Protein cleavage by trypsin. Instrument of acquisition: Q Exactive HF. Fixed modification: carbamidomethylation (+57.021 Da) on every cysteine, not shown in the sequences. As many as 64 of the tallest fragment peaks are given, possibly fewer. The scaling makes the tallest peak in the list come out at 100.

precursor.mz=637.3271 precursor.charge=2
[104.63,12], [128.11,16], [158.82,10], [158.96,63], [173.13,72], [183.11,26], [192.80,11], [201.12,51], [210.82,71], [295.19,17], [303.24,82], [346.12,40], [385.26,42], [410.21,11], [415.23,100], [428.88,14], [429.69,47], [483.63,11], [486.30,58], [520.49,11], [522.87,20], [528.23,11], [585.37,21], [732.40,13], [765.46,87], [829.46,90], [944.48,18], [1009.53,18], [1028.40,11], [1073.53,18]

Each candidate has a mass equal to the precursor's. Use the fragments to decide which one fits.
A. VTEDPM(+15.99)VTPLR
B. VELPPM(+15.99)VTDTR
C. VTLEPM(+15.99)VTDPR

A, VTEDPM(+15.99)VTPLR.

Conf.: confident
Peaks accounted for:
mz,ion
173.13,a2
183.11,b2-H2O
201.12,b2
346.12,internal TED
385.26,y3
415.23,y7^2
486.30,y4
585.37,y5
732.40,y6
765.46,y7-CH4SO
829.46,y7
944.48,y8
1009.53,y9-CH4SO
1073.53,y9